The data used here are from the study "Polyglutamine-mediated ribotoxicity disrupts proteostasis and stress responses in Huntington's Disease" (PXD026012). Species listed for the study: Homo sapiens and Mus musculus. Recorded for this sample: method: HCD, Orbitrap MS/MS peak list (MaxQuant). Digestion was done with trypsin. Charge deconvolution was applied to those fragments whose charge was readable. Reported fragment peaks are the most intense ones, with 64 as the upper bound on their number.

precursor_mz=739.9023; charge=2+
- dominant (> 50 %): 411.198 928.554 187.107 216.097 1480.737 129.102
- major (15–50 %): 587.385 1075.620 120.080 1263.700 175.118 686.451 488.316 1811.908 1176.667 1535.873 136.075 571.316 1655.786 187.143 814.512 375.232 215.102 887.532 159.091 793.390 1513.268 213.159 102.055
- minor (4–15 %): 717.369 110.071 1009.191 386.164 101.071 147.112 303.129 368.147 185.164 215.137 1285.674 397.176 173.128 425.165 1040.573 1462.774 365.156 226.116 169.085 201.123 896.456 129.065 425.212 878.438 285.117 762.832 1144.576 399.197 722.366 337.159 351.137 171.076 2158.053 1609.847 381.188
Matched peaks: y1 +R at 175.12, y2 +K[Lactyl] at 375.23, y3 +L at 488.32, y4 +V at 587.39, y5 +V at 686.45, y6 +Q at 814.51, y7 +N at 928.55, y8 +F at 1075.62, y9 +T at 1176.67, y10 +S at 1263.70, b2 +TN at 216.10, b3 +S at 303.13, b3-H2O at 285.12, b4-H2O at 386.16, immonium Q at 101.07, immonium F at 120.08
Possible sequences:
1) TNSTFNQVVLK[Lactyl]R (confidence 75%)